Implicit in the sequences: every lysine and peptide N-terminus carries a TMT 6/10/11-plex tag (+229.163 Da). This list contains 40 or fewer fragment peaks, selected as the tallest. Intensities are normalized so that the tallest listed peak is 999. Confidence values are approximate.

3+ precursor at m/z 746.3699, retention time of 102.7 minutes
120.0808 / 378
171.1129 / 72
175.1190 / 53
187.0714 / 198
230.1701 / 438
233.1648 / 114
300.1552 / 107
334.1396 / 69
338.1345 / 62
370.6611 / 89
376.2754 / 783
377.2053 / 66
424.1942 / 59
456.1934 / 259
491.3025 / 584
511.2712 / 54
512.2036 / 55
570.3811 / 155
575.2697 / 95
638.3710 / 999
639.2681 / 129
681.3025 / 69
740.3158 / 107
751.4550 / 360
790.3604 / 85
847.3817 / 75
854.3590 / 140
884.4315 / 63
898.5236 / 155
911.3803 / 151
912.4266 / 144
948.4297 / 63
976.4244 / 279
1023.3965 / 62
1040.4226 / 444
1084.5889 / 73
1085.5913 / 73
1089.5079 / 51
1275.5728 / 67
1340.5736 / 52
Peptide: M[Oxidation]M[Oxidation]DTNGELGEFLFDK
Est. probability: 0.99
Mods: oxidation on M1 and oxidation on M2 | Precursor error: +3.6 ppm | Bonds covered: 12 of 14 | Neutral mass: 2236.088 Da | Residues whose order the peaks leave open: M2-D3, G9-E10
Marked peaks: immonium F (120.0808); internal LG (171.1129); internal GE (187.0714); tag ion (230.1701); internal GEL (300.1552); internal GEF (334.1396); y1 (376.2754); b1 (377.2053); y2 (491.3025); b3-CH4SO (575.2697); y3 (638.3710); b3 (639.2681); b4 (740.3158); y4 (751.4550); b5-CH4SO (790.3604); b6-CH4SO (847.3817); b5 (854.3590); y5 (898.5236); b6 (911.3803); b7-CH4SO (976.4244); b7-NH3 (1023.3965); b7 (1040.4226); y7 (1084.5889); y7 13C (1085.5913); b8-CH4SO (1089.5079); b10-CH4SO (1275.5728)

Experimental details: The sample analysed here came from Drosophila melanogaster. The sample: run type: fraction series; strain: w1118; material: thorax (skeletal muscle), male; mixed conditions: age 1 week and 8 weeks; fraction: 11. The proteins had been digested by trypsin. Spectra were recorded on Orbitrap Fusion using HCD fragmentation.